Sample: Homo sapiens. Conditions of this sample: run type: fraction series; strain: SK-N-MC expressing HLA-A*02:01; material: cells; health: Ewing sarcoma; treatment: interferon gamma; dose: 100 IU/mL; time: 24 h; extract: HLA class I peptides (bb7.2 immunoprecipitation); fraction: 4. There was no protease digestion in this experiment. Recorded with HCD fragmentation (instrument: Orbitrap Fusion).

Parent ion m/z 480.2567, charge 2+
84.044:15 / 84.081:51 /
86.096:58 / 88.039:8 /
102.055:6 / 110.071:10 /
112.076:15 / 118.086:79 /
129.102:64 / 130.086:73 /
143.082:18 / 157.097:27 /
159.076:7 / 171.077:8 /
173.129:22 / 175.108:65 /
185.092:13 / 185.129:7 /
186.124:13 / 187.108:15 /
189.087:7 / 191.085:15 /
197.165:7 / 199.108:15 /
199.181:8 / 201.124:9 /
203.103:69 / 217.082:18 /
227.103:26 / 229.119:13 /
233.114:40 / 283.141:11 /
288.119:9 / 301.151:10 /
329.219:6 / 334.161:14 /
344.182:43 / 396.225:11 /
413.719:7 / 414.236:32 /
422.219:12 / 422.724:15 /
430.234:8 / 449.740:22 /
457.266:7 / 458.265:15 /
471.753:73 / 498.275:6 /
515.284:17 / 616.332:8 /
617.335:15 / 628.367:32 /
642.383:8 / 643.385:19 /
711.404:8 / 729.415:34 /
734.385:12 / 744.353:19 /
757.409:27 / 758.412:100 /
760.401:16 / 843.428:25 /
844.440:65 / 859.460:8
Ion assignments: 118.09 = y1 | 344.18 = y3 | 457.27 = y4 | 642.38 = y6 | 757.41 = y7 | 203.10 = b2 | 616.33 = b6 | 229.12 = y2-H2O | 185.09 = b2-H2O | 175.11 = a2 | 301.15 = internal DGK | 414.24 = internal DGKL | 84.04 = imm E-H2O | 84.08 = imm K-NH3 | 86.10 = imm L/I | 88.04 = imm D | 102.06 = imm E
Proposed peptide: TTDGKLPEV (99%)
Modified residues: none
Formula: C41H70N10O16
Error: +1.8 ppm
Organism: Homo sapiens
Precursor neutral mass: 958.499 Da